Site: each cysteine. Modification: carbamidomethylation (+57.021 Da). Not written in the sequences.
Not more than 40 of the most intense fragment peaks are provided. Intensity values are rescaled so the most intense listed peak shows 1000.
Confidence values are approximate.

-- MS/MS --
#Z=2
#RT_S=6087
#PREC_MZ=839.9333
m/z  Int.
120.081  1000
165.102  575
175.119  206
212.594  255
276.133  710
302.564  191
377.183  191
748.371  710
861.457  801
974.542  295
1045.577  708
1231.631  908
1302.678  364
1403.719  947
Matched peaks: 120.081: imm F | 175.119: y1 | 276.133: b2 | 377.183: b3 | 748.371: y6 | 861.457: y7 | 974.542: y8 | 1045.577: y9 | 1231.631: y11 | 1302.678: y12 | 1403.719: y13
Matches:
- FQTAGEALLSWTAQR - very strong, 99%
PTMs: none | Formula: C75H115N21O23 | Monoisotopic mass: 1677.8475 Da | Intensity explained: 87% | Precursor neutral mass: 1677.852 Da | Stretches of unproven order: F1-Q2, G5-E6, S10-Q14

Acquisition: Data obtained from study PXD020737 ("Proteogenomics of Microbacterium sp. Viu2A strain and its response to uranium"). The sample analysed here came from Microbacterium sp. Experimental condition: strain: Viu2A. The proteins had been digested by trypsin. Data acquired on Q Exactive HF.